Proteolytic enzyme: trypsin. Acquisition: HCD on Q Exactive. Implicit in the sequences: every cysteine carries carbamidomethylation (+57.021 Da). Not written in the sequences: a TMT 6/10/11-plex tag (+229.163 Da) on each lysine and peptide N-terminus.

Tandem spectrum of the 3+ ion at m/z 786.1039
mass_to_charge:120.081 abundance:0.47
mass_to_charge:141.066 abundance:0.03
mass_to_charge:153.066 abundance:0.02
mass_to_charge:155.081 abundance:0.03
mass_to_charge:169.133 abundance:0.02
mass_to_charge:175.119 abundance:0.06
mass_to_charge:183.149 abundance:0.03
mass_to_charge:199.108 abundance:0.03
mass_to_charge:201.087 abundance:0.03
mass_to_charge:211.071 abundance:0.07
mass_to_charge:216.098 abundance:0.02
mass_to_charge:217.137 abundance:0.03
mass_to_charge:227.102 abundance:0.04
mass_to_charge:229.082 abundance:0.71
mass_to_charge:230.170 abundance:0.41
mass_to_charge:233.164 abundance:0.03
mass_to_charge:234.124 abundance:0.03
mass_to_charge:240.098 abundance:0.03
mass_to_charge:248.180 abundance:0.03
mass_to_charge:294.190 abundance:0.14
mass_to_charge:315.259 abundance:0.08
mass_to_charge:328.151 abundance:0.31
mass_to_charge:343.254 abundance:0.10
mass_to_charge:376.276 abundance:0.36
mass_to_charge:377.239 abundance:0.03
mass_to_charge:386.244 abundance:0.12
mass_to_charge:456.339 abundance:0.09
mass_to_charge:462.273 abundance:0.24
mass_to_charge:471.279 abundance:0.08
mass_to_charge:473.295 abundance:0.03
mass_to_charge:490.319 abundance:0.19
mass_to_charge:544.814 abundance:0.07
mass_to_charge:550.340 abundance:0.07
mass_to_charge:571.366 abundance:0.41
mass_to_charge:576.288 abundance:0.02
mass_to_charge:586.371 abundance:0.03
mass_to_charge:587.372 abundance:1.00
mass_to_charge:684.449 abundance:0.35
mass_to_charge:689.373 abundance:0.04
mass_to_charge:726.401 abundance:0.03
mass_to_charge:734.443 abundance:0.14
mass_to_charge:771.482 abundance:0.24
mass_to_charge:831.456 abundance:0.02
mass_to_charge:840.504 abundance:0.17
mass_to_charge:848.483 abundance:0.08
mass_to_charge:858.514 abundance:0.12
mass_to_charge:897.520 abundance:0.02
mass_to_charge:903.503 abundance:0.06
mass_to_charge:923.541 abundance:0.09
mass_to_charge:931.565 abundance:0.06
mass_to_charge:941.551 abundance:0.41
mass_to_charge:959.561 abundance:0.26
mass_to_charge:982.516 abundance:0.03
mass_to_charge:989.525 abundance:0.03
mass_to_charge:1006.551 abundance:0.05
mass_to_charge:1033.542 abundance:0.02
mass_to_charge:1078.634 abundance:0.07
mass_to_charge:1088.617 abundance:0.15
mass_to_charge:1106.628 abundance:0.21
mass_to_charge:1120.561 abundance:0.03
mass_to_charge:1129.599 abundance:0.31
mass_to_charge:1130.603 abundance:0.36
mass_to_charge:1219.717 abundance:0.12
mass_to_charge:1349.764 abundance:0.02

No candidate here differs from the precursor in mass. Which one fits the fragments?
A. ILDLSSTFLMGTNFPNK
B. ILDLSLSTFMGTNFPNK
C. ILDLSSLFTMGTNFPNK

Selected: A, ILDLSSTFLMGTNFPNK.

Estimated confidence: firm, 99%
Explained peaks:
- 376.276: y1 +K
- 490.319: y2 +N
- 587.372: y3 +P
- 294.190: y3²⁺
- 734.443: y4 +F
- 848.483: y5 +N
- 1006.551: y7 +GT
- 343.254: b1 +I
- 456.339: b2 +L
- 571.366: b3 +D
- 684.449: b4 +L
- 771.482: b5 +S
- 858.514: b6 +S
- 959.561: b7 +T
- 1106.628: b8 +F
- 1219.717: b9 +L
- 473.295: y2-NH3
- 831.456: y5-NH3
- 989.525: y7-NH3
- 1120.561: y8-NH3
- 840.504: b6-H2O
- 941.551: b7-H2O
- 1088.617: b8-H2O
- 315.259: a1
- 931.565: a7
- 1078.634: a8
- 216.098: internal TN
- 120.081: Imm-F
- 230.170: cleaved tag